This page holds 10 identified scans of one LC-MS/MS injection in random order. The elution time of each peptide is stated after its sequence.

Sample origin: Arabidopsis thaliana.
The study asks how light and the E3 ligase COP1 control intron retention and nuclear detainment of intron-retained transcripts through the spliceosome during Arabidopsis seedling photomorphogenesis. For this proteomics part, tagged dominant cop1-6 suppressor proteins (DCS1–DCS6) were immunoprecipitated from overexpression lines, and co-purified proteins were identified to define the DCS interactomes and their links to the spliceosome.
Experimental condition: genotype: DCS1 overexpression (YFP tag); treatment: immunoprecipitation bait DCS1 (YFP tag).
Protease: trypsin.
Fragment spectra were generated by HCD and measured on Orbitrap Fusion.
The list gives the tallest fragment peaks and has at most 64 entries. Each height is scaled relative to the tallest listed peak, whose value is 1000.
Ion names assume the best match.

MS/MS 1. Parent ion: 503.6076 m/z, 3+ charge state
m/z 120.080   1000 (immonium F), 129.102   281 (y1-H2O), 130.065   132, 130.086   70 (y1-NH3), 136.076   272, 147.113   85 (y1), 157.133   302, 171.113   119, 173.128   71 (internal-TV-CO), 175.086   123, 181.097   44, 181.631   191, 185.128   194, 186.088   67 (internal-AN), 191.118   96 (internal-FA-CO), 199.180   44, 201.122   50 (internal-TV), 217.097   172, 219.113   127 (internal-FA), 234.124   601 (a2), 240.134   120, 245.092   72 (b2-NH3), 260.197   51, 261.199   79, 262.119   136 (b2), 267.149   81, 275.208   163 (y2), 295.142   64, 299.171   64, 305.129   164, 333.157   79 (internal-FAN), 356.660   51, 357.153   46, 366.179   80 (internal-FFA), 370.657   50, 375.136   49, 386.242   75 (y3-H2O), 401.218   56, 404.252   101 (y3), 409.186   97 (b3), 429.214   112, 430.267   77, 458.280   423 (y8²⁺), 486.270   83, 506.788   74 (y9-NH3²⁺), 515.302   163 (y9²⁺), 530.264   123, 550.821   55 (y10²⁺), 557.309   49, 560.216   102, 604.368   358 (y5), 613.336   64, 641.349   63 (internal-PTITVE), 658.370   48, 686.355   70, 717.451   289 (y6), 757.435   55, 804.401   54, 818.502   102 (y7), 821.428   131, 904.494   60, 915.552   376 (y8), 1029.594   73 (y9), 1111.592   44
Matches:
  NFFANPTITVEKK 99%
tR = 66.6 min

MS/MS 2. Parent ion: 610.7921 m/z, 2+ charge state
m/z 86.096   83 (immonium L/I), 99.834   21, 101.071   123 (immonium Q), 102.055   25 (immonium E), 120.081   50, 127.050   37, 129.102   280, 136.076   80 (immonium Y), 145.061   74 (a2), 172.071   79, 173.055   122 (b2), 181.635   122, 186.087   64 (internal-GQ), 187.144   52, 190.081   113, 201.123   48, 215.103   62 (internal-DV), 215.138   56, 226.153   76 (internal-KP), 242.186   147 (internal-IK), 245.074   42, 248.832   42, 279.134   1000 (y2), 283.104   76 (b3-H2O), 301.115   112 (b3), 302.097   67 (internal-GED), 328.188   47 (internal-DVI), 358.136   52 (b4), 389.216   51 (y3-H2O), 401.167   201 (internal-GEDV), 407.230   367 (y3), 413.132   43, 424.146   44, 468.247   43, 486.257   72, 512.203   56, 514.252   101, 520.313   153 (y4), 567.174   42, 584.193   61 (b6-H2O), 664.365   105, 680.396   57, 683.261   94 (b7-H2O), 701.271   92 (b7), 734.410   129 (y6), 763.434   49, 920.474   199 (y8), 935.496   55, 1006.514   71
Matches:
  DGQGEDVIKPY 99%
tR = 50.9 min

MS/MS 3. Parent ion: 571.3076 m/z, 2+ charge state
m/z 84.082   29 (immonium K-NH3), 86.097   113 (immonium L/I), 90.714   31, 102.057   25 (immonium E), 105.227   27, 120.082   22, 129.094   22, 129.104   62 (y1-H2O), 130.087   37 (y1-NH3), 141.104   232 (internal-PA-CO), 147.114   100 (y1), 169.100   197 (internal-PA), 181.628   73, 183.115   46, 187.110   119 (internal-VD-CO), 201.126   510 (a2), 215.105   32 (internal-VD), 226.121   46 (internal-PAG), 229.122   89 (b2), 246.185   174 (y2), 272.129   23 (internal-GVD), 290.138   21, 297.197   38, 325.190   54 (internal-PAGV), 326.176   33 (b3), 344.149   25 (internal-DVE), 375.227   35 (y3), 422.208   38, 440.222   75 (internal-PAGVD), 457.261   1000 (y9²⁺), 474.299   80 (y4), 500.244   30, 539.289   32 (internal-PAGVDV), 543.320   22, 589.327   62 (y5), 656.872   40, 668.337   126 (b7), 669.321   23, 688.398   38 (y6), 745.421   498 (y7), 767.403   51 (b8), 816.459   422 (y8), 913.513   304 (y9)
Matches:
  DLPAGVDVEVK 99%
tR = 66.7 min

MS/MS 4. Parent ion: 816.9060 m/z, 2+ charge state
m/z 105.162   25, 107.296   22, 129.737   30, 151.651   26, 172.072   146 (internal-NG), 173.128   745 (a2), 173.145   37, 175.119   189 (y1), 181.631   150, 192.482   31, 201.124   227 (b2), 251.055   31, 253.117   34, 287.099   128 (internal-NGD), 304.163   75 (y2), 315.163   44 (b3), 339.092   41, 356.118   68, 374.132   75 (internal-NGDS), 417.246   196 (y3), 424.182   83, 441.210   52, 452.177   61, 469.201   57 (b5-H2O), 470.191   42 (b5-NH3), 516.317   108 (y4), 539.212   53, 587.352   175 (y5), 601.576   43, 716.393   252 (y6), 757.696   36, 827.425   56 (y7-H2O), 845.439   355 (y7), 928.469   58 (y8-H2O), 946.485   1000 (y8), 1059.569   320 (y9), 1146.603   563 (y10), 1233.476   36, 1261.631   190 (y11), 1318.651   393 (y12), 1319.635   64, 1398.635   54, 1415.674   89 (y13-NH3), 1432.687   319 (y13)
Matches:
  SINGDSLTEEAVLER 99%
tR = 73.6 min

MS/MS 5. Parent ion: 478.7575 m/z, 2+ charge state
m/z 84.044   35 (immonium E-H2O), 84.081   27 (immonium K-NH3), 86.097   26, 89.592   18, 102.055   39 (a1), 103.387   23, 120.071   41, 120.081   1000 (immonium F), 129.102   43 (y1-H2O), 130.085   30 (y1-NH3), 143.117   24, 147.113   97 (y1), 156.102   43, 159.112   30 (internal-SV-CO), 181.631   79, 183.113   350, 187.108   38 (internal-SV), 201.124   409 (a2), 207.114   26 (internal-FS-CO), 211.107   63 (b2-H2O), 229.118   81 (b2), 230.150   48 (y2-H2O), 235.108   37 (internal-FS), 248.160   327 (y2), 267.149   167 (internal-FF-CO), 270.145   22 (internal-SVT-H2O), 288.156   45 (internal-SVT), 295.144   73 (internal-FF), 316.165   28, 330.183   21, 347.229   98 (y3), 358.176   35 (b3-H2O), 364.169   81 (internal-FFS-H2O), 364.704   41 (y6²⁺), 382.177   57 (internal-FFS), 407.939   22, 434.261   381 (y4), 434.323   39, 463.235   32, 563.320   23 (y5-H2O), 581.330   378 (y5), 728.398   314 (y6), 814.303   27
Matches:
  EVFFSVTK 99%
tR = 63.6 min

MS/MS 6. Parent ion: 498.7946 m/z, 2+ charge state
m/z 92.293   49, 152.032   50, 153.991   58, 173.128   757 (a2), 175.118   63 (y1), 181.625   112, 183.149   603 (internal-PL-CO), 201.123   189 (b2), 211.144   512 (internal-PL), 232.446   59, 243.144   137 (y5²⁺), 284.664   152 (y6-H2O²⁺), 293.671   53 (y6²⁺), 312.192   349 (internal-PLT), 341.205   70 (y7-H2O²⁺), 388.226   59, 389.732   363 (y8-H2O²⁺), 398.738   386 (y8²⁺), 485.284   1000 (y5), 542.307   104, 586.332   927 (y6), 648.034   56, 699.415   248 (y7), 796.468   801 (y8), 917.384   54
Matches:
  TVPLTPAAAR 99%
tR = 37.9 min

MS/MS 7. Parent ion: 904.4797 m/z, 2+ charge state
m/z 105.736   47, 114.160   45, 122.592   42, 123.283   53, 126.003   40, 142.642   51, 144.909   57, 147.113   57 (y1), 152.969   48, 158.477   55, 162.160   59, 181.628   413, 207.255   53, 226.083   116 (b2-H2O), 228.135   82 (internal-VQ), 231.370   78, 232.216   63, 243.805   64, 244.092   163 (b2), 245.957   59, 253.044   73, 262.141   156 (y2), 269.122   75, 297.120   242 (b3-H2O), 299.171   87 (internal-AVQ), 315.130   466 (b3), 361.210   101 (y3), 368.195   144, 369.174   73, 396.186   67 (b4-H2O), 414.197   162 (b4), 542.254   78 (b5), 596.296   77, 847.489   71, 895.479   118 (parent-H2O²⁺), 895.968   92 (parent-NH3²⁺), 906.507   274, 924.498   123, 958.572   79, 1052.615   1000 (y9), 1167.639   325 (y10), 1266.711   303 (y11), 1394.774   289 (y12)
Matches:
  ENAVQVDPERPVLVDK 99%
tR = 58.9 min

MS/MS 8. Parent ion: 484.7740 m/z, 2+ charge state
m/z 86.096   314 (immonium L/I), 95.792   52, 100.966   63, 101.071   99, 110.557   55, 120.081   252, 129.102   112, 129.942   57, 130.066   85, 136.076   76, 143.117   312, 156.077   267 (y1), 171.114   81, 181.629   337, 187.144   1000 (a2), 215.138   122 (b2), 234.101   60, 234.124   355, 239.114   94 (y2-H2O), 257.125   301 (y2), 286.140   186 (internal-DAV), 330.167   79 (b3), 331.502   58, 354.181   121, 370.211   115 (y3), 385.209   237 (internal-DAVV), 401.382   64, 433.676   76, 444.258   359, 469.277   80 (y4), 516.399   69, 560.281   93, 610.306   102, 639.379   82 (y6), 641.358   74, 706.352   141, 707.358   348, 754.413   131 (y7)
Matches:
  TLDAVVITH 99%
tR = 55.1 min

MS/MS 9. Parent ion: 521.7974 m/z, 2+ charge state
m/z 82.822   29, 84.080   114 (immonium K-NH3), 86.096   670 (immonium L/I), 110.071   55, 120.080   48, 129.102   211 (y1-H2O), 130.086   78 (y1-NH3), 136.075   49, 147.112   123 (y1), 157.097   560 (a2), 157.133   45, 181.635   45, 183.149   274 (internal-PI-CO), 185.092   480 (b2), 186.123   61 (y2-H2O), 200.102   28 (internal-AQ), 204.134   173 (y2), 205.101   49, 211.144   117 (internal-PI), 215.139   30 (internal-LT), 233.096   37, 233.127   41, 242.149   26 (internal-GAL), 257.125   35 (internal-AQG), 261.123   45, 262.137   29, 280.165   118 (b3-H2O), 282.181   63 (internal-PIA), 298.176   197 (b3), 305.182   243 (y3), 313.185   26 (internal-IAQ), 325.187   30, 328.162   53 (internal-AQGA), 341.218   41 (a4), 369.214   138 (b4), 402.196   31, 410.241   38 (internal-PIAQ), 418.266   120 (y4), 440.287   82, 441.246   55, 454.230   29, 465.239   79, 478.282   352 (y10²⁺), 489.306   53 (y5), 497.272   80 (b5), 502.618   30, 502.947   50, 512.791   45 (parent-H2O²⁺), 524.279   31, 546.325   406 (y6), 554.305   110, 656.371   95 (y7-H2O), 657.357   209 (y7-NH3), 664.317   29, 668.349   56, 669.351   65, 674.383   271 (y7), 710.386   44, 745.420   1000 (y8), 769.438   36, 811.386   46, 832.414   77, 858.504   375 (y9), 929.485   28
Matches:
  SPIAQGALTGK 99%
tR = 34.4 min

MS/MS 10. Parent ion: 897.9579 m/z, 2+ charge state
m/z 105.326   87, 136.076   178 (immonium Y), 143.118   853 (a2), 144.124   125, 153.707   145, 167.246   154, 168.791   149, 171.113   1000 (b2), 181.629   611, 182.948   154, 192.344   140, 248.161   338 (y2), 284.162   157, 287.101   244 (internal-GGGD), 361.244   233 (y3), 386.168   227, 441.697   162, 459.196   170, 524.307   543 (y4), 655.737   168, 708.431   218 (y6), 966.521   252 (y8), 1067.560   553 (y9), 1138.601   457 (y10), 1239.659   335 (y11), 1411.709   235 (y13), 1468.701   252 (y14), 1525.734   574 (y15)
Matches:
  AVVGGGDTATEEALYLTK 99%
tR = 80.1 min